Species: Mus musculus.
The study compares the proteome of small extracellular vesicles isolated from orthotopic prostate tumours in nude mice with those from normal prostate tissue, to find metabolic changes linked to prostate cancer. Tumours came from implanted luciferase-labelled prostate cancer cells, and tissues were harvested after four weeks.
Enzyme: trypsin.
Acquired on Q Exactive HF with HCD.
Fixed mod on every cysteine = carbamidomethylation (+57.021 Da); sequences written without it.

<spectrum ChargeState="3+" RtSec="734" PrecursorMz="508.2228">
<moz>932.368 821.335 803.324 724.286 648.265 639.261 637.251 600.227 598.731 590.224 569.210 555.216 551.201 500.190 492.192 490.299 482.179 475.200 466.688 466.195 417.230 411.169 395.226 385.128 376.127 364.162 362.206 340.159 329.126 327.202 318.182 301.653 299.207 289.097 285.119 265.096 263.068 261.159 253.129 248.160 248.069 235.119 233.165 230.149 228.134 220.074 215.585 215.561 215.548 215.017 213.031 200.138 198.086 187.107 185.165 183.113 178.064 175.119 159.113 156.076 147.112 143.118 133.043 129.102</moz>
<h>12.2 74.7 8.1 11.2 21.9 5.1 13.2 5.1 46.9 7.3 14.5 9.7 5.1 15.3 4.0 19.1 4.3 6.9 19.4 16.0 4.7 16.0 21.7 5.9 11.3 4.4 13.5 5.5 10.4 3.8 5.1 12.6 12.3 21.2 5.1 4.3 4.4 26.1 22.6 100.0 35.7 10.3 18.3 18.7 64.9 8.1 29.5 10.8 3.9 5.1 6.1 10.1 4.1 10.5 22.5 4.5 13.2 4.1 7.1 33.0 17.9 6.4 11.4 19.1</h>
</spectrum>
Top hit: GGLVSCQPSHCSPH
Certainty: 99%
Modifications: only the fixed ones
Formula: C61H95N21O21S2
Precursor error: +0.8 ppm
Taxon: Mus musculus
Neutral mass: 1521.647 Da
Order taken from the database: G1-L3
Annotated peaks:
| m/z | ion |
|---|---|
| 133.043 | immonium C(cam) |
| 156.076 | y1 |
| 159.113 | internal VS-28 |
| 187.107 | internal VS |
| 200.138 | a3 |
| 220.074 | internal SC-28 |
| 228.134 | b3 |
| 235.119 | y2-18 |
| 248.069 | internal SC |
| 253.129 | y2 |
| 289.097 | internal CQ |
| 299.207 | a4 |
| 327.202 | b4 |
| 340.159 | y3 |
| 376.127 | internal SCQ |
| 385.128 | internal SHC |
| 411.169 | y7(2+) |
| 466.195 | y8-18(2+) |
| 466.688 | y8-17(2+) |
| 475.200 | y8(2+) |
| 482.179 | y4-18 |
| 500.190 | y4 |
| 555.216 | y9(2+) |
| 569.210 | internal PSHCS |
| 590.224 | y10-17(2+) |
| 598.731 | y10(2+) |
| 637.251 | y5 |
| 639.261 | y11-18(2+) |
| 648.265 | y11(2+) |
| 724.286 | y6 |
| 803.324 | y7-18 |
| 821.335 | y7 |
| 932.368 | y8-17 |